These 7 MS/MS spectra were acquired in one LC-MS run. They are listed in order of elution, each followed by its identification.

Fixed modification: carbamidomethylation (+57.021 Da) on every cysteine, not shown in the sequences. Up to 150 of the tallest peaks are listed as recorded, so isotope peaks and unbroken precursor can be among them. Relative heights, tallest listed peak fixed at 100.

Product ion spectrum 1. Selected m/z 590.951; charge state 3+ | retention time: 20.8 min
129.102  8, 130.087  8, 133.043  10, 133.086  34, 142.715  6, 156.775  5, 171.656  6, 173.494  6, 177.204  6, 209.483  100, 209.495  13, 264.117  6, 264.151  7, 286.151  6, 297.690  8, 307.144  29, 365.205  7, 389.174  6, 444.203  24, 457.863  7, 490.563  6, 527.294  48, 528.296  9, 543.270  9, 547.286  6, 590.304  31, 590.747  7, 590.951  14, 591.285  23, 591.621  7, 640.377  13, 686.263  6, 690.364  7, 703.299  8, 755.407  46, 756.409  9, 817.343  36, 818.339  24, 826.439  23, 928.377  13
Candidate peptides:
- ERLQIN(+0.98)AQNCVHCK: 90%
Monoisotopic mass: 1769.8301 Da; Measured neutral mass: 1769.831 Da
Assignments:
307.144: y2
444.203: y3
543.270: y4
703.299: y5
817.343: y6
286.151: b2
527.294: b4
264.151: b4^2
640.377: b5
755.407: b6
826.439: b7
129.102: y1-H2O
130.087: y1-NH3
928.377: y7-NH3
590.951: precursor^3
133.043: imm(C(cam))
528.296: b4+i
591.285: precursor^3+i
591.621: precursor^3+2i
756.409: b6+i
818.339: y6+i

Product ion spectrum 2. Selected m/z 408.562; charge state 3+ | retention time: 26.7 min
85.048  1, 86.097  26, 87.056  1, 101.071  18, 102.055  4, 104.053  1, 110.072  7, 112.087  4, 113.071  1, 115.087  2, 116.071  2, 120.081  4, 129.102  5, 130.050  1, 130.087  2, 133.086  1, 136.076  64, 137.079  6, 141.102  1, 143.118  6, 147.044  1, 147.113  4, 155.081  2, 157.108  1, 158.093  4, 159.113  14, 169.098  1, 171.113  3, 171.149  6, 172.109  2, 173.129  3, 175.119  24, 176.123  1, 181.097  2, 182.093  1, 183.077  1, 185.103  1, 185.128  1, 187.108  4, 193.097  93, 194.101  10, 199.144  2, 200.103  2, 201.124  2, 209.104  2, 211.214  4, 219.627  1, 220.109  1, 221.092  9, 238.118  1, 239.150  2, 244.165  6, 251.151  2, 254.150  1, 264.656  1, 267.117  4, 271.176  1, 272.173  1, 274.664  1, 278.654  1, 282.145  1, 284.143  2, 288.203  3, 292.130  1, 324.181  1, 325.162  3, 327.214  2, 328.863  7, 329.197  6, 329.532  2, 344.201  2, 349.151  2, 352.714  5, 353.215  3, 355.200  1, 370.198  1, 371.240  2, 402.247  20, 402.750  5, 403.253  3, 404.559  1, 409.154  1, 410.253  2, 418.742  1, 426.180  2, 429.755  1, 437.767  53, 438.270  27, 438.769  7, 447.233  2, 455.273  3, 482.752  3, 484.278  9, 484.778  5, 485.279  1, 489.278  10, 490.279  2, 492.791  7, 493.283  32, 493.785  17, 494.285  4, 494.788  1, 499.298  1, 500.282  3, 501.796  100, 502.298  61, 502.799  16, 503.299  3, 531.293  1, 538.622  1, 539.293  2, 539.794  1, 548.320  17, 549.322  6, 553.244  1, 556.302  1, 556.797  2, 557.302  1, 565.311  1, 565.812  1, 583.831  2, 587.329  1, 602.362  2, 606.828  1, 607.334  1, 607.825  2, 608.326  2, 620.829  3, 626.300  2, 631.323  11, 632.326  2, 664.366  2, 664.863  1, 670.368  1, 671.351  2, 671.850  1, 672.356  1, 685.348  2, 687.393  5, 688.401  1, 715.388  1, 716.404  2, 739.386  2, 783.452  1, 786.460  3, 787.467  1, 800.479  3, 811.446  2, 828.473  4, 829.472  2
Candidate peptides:
- GYQAVRPYLR with an M+1 precursor: 99%
Monoisotopic mass: 1221.6618 Da; Measured neutral mass: 1222.664 Da (M+1 peak)
Assignments:
175.119: y1
288.203: y2
548.320: y4
274.664: y4^2
352.714: y5^2
402.247: y6^2
437.767: y7^2
501.796: y8^2
221.092: b2
349.151: b3
157.108: y1-H2O
158.093: y1-NH3
271.176: y2-NH3
531.293: y4-NH3
687.393: y5-NH3
344.201: y5-NH3^2
786.460: y6-NH3
493.283: y8-NH3^2
193.097: a2
143.118: internal AV-CO
171.113: internal AV
172.109: internal QA-CO
200.103: internal QA
292.130: internal YQ
327.214: internal AVR
455.273: internal QAVR
86.097: imm(L/I)
101.071: imm(Q)
112.087: imm(R-NH3)
136.076: imm(Y)
137.079: imm(Y)+i
176.123: y1+i
194.101: a2+i
353.215: y5^2+i
402.750: y6^2+i
403.253: y6^2+2i
438.270: y7^2+i
438.769: y7^2+2i
493.785: y8-NH3^2+i
494.285: y8-NH3^2+2i
494.788: y8-NH3^2+3i
502.298: y8^2+i
502.799: y8^2+2i
503.299: y8^2+3i
549.322: y4+i
688.401: y5-NH3+i
787.467: y6-NH3+i

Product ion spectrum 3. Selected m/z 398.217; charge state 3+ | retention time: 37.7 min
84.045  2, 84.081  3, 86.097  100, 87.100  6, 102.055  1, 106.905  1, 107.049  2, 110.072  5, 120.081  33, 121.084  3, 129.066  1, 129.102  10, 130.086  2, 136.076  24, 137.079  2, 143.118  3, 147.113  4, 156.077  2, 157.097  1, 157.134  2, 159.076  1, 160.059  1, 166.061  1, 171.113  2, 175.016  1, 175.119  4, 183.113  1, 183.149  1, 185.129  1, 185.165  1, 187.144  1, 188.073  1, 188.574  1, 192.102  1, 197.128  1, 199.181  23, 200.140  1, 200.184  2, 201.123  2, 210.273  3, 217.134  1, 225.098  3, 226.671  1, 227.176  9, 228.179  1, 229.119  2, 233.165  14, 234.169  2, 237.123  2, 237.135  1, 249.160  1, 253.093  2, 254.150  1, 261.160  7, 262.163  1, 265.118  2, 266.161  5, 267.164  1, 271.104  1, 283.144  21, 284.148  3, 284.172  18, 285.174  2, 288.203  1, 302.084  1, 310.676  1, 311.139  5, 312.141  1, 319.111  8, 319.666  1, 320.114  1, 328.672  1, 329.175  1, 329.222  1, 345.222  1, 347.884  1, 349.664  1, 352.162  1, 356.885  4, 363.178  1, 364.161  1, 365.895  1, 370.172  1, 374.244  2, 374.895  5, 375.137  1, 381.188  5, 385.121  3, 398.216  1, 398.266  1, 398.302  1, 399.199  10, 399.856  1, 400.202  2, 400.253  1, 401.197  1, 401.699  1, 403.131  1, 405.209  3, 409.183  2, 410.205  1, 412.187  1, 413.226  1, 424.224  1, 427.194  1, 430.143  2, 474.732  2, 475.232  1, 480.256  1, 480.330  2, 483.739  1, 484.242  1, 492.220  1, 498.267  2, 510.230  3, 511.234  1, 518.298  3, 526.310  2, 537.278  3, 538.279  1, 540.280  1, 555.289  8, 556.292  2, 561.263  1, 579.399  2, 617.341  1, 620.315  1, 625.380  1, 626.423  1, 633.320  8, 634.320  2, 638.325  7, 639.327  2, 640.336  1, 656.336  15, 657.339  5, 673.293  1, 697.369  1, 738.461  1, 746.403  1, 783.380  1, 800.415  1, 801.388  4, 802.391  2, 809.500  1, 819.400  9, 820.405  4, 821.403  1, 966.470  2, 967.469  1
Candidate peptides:
- ILFYTGVN(+0.98)HK: 98%
Monoisotopic mass: 1191.6288 Da; Measured neutral mass: 1191.629 Da
Assignments:
147.113: y1
284.172: y2
498.267: y4
555.289: y5
656.336: y6
328.672: y6^2
819.400: y7
410.205: y7^2
966.470: y8
483.739: y8^2
540.280: y9^2
227.176: b2
374.244: b3
129.102: y1-H2O
130.086: y1-NH3
266.161: y2-H2O
381.188: y3-H2O
480.256: y4-H2O
638.325: y6-H2O
319.666: y6-H2O^2
801.388: y7-H2O
401.197: y7-H2O^2
474.732: y8-H2O^2
199.181: a2
398.216: precursor^3
157.097: internal GV
159.076: internal TG
225.098: internal N(+0.98)H-CO
233.165: internal LF-CO
237.123: internal YT-CO
253.093: internal N(+0.98)H
261.160: internal LF
265.118: internal YT
283.144: internal FY-CO
311.139: internal FY
352.162: internal VN(+0.98)H
409.183: internal GVN(+0.98)H
412.187: internal FYT
424.224: internal LFY
84.081: imm(K-NH3)
86.097: imm(L/I)
110.072: imm(H)
120.081: imm(F)
136.076: imm(Y)
87.100: imm(L/I)+i
121.084: imm(F)+i
137.079: imm(Y)+i
200.184: a2+i
228.179: b2+i
234.169: internal LF-CO+i
262.163: internal LF+i
267.164: y2-H2O+i
284.148: internal FY-CO+i
285.174: y2+i
312.141: internal FY+i
329.175: y6^2+i
401.699: y7-H2O^2+i
475.232: y8-H2O^2+i
484.242: y8^2+i
556.292: y5+i
639.327: y6-H2O+i
640.336: y6-H2O+2i
657.339: y6+i
802.391: y7-H2O+i
820.405: y7+i
821.403: y7+2i
967.469: y8+i

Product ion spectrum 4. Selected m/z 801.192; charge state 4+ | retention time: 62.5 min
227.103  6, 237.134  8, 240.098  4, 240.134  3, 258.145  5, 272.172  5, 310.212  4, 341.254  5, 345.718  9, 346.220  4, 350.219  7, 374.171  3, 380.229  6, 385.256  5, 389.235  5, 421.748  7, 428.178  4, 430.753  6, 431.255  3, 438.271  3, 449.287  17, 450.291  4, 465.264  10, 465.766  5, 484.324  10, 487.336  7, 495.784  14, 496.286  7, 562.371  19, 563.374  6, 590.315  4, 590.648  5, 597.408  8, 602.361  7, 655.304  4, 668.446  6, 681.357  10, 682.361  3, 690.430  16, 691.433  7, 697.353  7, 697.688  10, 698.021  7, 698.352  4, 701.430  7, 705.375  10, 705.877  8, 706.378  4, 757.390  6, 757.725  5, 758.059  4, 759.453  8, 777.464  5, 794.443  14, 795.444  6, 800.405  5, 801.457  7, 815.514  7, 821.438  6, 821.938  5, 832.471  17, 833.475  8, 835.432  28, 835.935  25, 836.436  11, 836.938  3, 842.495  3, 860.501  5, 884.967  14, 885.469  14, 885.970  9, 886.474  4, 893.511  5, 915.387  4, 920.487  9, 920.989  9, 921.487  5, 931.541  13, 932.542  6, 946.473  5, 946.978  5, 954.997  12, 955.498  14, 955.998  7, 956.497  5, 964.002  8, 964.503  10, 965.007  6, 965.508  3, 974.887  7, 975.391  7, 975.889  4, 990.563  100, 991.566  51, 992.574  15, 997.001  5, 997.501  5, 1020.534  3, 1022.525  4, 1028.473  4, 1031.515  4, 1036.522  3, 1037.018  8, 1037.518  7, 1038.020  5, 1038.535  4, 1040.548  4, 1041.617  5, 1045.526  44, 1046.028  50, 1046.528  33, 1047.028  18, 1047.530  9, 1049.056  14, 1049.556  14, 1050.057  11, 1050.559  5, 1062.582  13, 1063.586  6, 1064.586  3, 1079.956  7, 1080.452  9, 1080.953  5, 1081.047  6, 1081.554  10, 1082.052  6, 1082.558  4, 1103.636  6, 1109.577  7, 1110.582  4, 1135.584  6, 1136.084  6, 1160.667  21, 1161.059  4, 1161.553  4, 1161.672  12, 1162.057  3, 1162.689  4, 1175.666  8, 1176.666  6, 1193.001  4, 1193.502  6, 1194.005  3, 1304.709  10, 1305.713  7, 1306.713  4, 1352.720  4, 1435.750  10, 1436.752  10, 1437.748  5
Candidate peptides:
- KIVPEVSHLSFN(+0.98)GPYVASLGIPVLYITER with an M+2 precursor: 90%
Monoisotopic mass: 3198.7329 Da; Measured neutral mass: 3200.739 Da (M+2 peak)
Assignments:
681.357: y5
794.443: y6
893.511: y7
990.563: y8
495.784: y8^2
1103.636: y9
1160.667: y10
341.254: b3
1352.720: b12
705.375: b13^2
835.432: b15^2
884.967: b16^2
590.315: b16^3
920.487: b17^2
964.002: b18^2
1049.056: b20^2
954.997: b18-H2O^2
1040.548: b20-NH3^2
240.134: internal VAS-H2O
258.145: internal VAS
310.212: internal IVP
496.286: y8^2+i
590.648: b16^3+i
682.361: y5+i
705.877: b13^2+i
706.378: b13^2+2i
795.444: y6+i
835.935: b15^2+i
836.436: b15^2+2i
836.938: b15^2+3i
885.469: b16^2+i
885.970: b16^2+2i
886.474: b16^2+3i
920.989: b17^2+i
921.487: b17^2+2i
955.498: b18-H2O^2+i
955.998: b18-H2O^2+2i
956.497: b18-H2O^2+3i
964.503: b18^2+i
965.007: b18^2+2i
965.508: b18^2+3i
991.566: y8+i
992.574: y8+2i
1049.556: b20^2+i
1050.057: b20^2+2i
1050.559: b20^2+3i
1161.672: y10+i

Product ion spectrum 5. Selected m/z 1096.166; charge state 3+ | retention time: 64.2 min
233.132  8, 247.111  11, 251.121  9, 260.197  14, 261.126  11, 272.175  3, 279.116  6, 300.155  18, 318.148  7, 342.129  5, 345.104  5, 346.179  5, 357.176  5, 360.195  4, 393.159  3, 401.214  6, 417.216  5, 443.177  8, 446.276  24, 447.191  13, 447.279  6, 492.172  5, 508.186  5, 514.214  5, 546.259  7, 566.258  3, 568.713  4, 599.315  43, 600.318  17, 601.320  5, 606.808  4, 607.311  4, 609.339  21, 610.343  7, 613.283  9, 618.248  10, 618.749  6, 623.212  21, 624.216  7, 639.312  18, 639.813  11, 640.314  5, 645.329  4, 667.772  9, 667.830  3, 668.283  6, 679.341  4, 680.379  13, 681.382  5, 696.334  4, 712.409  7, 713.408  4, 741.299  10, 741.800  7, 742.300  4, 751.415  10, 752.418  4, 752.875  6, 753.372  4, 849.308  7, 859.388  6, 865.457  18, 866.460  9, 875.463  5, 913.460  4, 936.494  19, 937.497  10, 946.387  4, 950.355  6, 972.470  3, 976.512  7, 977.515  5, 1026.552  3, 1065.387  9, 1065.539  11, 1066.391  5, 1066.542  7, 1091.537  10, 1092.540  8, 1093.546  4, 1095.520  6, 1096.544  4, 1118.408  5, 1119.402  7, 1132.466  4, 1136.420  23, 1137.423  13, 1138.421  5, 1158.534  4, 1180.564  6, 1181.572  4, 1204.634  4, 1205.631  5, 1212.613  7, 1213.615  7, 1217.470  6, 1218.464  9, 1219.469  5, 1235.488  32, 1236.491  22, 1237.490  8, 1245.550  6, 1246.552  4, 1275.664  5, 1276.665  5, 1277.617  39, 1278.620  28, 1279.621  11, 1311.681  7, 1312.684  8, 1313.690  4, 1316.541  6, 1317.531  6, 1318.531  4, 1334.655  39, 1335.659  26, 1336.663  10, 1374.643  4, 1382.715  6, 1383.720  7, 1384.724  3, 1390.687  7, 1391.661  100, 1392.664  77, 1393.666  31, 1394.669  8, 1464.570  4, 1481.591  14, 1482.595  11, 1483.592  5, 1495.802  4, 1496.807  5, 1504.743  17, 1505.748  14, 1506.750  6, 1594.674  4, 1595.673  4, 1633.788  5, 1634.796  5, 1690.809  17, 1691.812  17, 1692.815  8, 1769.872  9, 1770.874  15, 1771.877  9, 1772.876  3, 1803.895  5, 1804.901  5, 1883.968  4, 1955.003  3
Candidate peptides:
- MFNDDPETDAVVM(+15.99)IGEIGGPDEANAAYWIK with an M+2 precursor: 99%
Monoisotopic mass: 3283.4689 Da; Measured neutral mass: 3285.476 Da (M+2 peak)
Assignments:
260.197: y2
446.276: y3
609.339: y4
680.379: y5
751.415: y6
865.457: y7
936.494: y8
1065.539: y9
1180.564: y10
1277.617: y11
639.312: y11^2
667.830: y12^2
1391.661: y13
696.334: y13^2
1504.743: y14
752.875: y14^2
1633.788: y15
1690.809: y16
1803.895: y17
279.116: b2
393.159: b3
508.186: b4
623.212: b5
849.308: b7
950.355: b8
1065.387: b9
1136.420: b10
1235.488: b11
1481.591: b13
1594.674: b14
1374.643: y13-NH3
1118.408: b10-H2O
1119.402: b10-NH3
1217.470: b11-H2O
1218.464: b11-NH3
1316.541: b12-H2O
1317.531: b12-NH3
1464.570: b13-NH3
251.121: a2
233.132: internal M(+15.99)I-CO
247.111: internal VM(+15.99)
261.126: internal M(+15.99)I
300.155: internal IGE
318.148: internal M(+15.99)IG
342.129: internal DPE
345.104: internal NDD
346.179: internal VVM(+15.99)
357.176: internal GEIG
360.195: internal VM(+15.99)I
417.216: internal AVVM(+15.99)
443.177: internal DPET
447.191: internal M(+15.99)IGE
492.172: internal FNDD
514.214: internal PETDA
613.283: internal PETDAV
447.279: y3+i
610.343: y4+i
624.216: b5+i
639.813: y11^2+i
640.314: y11^2+2i
681.382: y5+i
752.418: y6+i
753.372: y14^2+i
866.460: y7+i
937.497: y8+i
1066.391: b9+i
1066.542: y9+i
1137.423: b10+i
1138.421: b10+2i
1181.572: y10+i
1219.469: b11-NH3+i
1236.491: b11+i
1237.490: b11+2i
1278.620: y11+i
1279.621: y11+2i
1318.531: b12-NH3+i
1392.664: y13+i
1393.666: y13+2i
1394.669: y13+3i
1482.595: b13+i
1483.592: b13+2i
1505.748: y14+i
1506.750: y14+2i
1595.673: b14+i
1634.796: y15+i
1691.812: y16+i
1692.815: y16+2i
1804.901: y17+i

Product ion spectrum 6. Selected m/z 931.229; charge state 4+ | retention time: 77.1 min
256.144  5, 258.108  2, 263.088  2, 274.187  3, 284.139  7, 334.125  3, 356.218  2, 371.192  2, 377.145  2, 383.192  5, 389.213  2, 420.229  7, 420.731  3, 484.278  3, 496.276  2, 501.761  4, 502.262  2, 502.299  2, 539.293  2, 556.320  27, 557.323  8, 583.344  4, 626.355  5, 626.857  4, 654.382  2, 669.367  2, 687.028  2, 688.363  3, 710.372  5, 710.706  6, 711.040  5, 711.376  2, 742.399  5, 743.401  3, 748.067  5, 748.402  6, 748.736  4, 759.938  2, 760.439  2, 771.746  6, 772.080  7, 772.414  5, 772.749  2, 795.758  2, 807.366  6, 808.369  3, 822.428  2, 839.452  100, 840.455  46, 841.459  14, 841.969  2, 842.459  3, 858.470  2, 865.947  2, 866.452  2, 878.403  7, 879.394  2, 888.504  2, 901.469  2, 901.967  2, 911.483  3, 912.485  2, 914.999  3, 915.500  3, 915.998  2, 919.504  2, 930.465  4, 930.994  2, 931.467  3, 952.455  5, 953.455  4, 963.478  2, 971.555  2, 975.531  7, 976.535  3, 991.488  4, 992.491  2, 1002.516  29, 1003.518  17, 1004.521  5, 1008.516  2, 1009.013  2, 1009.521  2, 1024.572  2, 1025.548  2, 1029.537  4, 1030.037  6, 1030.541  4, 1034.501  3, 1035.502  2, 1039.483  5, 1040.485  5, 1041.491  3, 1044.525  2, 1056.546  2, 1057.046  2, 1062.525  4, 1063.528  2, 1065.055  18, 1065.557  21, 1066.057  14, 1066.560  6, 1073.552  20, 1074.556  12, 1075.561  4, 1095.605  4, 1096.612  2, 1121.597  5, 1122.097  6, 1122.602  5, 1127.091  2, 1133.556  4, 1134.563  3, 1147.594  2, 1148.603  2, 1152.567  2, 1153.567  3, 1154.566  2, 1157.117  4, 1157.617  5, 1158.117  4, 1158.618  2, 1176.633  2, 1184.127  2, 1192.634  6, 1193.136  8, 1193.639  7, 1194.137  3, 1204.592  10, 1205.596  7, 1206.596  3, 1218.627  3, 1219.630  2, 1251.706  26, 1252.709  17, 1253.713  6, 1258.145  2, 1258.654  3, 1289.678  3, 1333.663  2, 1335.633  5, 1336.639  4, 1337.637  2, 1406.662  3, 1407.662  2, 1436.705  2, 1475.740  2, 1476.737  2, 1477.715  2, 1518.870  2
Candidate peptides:
- LLEQVAQELARPGLYFGGDALAAMMAYPWPGNIR with an M+3 precursor: 99%
Monoisotopic mass: 3717.8800 Da; Measured neutral mass: 3720.887 Da (M+3 peak)
Assignments:
556.320: y5
742.399: y6
839.452: y7
420.229: y7^2
1002.516: y8
501.761: y8^2
1073.552: y9
1204.592: y10
1335.633: y11
1406.662: y12
1477.715: y13
356.218: b3
484.278: b4
583.344: b5
654.382: b6
911.483: b8
1024.572: b9
1095.605: b10
1251.706: b11
626.355: b11^2
1518.870: b14
759.938: b14^2
914.999: b16^2
1029.537: b19^2
1065.055: b20^2
1121.597: b21^2
1157.117: b22^2
1192.634: b23^2
1258.145: b24^2
539.293: y5-NH3
822.428: y7-NH3
1148.603: b22-NH3^2
1184.127: b23-NH3^2
256.144: internal PW-CO
258.108: internal EQ
263.088: internal MM
284.139: internal PW
334.125: internal AMM
371.192: internal LEQ
377.145: internal FGGD
420.731: y7^2+i
502.262: y8^2+i
557.323: y5+i
626.857: b11^2+i
743.401: y6+i
760.439: b14^2+i
840.455: y7+i
841.459: y7+2i
842.459: y7+3i
912.485: b8+i
915.500: b16^2+i
915.998: b16^2+2i
1003.518: y8+i
1004.521: y8+2i
1030.037: b19^2+i
1030.541: b19^2+2i
1065.557: b20^2+i
1066.057: b20^2+2i
1066.560: b20^2+3i
1074.556: y9+i
1075.561: y9+2i
1096.612: b10+i
1122.097: b21^2+i
1122.602: b21^2+2i
1157.617: b22^2+i
1158.117: b22^2+2i
1158.618: b22^2+3i
1193.136: b23^2+i
1193.639: b23^2+2i
1194.137: b23^2+3i
1205.596: y10+i
1206.596: y10+2i
1252.709: b11+i
1253.713: b11+2i
1258.654: b24^2+i
1336.639: y11+i
1337.637: y11+2i
1407.662: y12+i

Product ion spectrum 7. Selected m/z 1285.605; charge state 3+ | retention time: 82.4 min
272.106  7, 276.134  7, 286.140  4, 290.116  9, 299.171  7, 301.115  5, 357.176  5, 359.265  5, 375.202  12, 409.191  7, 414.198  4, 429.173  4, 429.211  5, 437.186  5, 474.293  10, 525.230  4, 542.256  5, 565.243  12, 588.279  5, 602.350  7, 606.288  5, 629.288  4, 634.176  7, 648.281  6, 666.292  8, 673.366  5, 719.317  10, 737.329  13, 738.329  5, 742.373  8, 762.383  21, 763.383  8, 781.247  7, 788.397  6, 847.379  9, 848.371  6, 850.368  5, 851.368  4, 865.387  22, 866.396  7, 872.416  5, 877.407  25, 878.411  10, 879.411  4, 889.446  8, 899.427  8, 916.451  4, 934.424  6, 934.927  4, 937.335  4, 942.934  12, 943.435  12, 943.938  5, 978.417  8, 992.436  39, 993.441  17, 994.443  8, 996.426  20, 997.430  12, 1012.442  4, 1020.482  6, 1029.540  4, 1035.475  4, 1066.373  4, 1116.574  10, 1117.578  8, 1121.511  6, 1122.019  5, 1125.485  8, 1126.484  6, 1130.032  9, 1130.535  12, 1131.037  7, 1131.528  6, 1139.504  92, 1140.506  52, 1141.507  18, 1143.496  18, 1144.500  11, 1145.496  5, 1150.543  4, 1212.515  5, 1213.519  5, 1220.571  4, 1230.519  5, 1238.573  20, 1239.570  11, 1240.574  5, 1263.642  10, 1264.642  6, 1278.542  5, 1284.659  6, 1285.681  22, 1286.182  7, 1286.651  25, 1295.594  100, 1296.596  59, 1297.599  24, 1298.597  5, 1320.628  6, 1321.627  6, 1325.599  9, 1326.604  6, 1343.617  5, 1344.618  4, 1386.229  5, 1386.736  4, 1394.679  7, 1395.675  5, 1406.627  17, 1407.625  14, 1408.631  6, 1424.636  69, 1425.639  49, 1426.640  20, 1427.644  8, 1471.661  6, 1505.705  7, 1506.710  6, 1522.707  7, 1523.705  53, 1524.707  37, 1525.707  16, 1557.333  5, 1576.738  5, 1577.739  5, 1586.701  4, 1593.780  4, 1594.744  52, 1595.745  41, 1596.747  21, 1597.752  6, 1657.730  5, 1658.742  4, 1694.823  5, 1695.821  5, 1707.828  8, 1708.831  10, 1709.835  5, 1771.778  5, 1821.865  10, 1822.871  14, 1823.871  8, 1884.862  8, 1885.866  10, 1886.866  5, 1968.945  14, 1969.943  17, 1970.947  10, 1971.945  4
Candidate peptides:
- MSAFQTAQMFSLQDANIFNLAVEGVFDDCQDIVK with an M+2 precursor: 99%
Monoisotopic mass: 3851.7845 Da; Measured neutral mass: 3853.793 Da (M+2 peak)
Assignments:
359.265: y3
474.293: y4
602.350: y5
762.383: y6
877.407: y7
992.436: y8
1139.504: y9
1238.573: y10
1295.594: y11
1424.636: y12
1523.705: y13
1594.744: y14
1707.828: y15
1821.865: y16
1968.945: y17
290.116: b3
437.186: b4
565.243: b5
666.292: b6
737.329: b7
865.387: b8
996.426: b9
1143.496: b10
1230.519: b11
1343.617: b12
1471.661: b13
1586.701: b14
1657.730: b15
1771.778: b16
1884.862: b17
1220.571: y10-H2O
1406.627: y12-H2O
1505.705: y13-H2O
1576.738: y14-H2O
272.106: b3-H2O
648.281: b6-H2O
719.317: b7-H2O
847.379: b8-H2O
978.417: b9-H2O
1125.485: b10-H2O
1212.515: b11-H2O
1325.599: b12-H2O
409.191: a4
276.134: internal FQ
286.140: internal VEG
299.171: internal ANI
301.115: internal DAN
357.176: internal LQD
375.202: internal NIF
414.198: internal DANI
429.173: internal QDAN
429.211: internal QTAQ
738.329: b7+i
763.383: y6+i
866.396: b8+i
878.411: y7+i
879.411: y7+2i
993.441: y8+i
994.443: y8+2i
997.430: b9+i
1126.484: b10-H2O+i
1140.506: y9+i
1141.507: y9+2i
1144.500: b10+i
1145.496: b10+2i
1213.519: b11-H2O+i
1239.570: y10+i
1240.574: y10+2i
1296.596: y11+i
1297.599: y11+2i
1298.597: y11+3i
1326.604: b12-H2O+i
1344.618: b12+i
1407.625: y12-H2O+i
1408.631: y12-H2O+2i
1425.639: y12+i
1426.640: y12+2i
1427.644: y12+3i
1506.710: y13-H2O+i
1524.707: y13+i
1525.707: y13+2i
1577.739: y14-H2O+i
1595.745: y14+i
1596.747: y14+2i
1597.752: y14+3i
1658.742: b15+i
1708.831: y15+i
1709.835: y15+2i
1822.871: y16+i
1823.871: y16+2i
1885.866: b17+i
1886.866: b17+2i
1969.943: y17+i
1970.947: y17+2i
1971.945: y17+3i

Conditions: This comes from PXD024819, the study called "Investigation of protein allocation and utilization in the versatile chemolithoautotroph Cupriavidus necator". The sample was prepared from Cupriavidus necator H16. The sample: strain: H16 (DSM 428); genome: GCA_000009285.2; material: whole cells; setting: chemostat steady state; medium: minimal medium, ammonium limitation (fructose carbon source); dilution rate: 0.20 per hour. Proteins were subjected to digestion with trypsin. How were the spectra acquired? On Q Exactive HF, using HCD.